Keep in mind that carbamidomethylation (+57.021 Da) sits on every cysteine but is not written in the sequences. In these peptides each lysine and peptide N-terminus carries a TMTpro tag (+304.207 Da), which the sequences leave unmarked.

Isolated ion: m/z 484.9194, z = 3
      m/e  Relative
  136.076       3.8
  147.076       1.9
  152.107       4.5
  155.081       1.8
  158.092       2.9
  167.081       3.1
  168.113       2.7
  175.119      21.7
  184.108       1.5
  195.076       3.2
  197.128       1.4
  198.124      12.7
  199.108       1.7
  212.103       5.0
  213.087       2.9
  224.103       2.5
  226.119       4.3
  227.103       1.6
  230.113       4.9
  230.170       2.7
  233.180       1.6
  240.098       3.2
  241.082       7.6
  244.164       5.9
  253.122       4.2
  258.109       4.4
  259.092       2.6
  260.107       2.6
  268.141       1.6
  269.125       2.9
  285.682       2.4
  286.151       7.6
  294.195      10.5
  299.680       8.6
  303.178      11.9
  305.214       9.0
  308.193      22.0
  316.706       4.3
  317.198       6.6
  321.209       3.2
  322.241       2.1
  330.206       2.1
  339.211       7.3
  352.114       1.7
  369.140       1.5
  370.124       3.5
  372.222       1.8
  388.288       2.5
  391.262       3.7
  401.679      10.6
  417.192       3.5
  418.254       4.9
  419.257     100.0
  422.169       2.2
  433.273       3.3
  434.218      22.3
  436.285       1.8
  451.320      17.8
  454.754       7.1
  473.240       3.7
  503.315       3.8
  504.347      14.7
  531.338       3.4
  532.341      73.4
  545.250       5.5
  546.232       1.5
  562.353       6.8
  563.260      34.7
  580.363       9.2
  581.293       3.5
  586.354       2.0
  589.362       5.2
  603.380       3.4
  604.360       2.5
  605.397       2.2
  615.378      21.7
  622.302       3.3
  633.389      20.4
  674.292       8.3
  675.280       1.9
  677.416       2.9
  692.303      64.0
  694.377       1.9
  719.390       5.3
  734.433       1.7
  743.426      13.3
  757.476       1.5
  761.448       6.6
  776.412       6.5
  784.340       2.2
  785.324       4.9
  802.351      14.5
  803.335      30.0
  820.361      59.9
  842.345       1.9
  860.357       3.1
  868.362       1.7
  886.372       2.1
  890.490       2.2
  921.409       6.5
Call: NLTQEEMQR (very high, 99%)
Theoretical neutral mass: 1451.7363 Da; Precursor error: +0.0 ppm; Intensity explained: 68%; Bonds covered: 8 of 8; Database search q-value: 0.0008; Protein match: Eukaryotic translation initiation factor 3 subunit A (Eif3a, P23116); Residues: 309-317; Taxon: Mus musculus; Measured neutral mass: 1451.736 Da; Residues whose order the peaks leave open: none
Peaks accounted for: 175.119 [y1], 303.178 [y2], 434.218 [y3], 563.260 [y4], 692.303 [y5], 820.361 [y6], 921.409 [y7], 419.257 [b1], 532.341 [b2], 633.389 [b3], 761.448 [b4], 890.490 [b5], 158.092 [y1-NH3], 286.151 [y2-NH3], 417.192 [y3-NH3], 545.250 [y4-H2O], 546.232 [y4-NH3], 674.292 [y5-H2O], 675.280 [y5-NH3], 802.351 [y6-H2O], 803.335 [y6-NH3], 401.679 [y6-H2O²⁺], 615.378 [b3-H2O], 391.262 [a1], 504.347 [a2], 605.397 [a3], 212.103 [TQ-H2O internal], 230.113 [TQ internal], 240.098 [QE-H2O internal], 241.082 [EE-H2O internal], 258.109 [QE internal], 259.092 [EE internal], 260.107 [MQ internal], 305.214 [tag ion]

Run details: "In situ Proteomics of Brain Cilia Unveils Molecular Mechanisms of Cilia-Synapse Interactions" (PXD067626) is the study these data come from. The material is from Mus musculus. Experimental condition: extract: streptavidin-enriched biotinylated proteins; fraction: fraction 3. Proteins were digested with trypsin. Fragmented using HCD.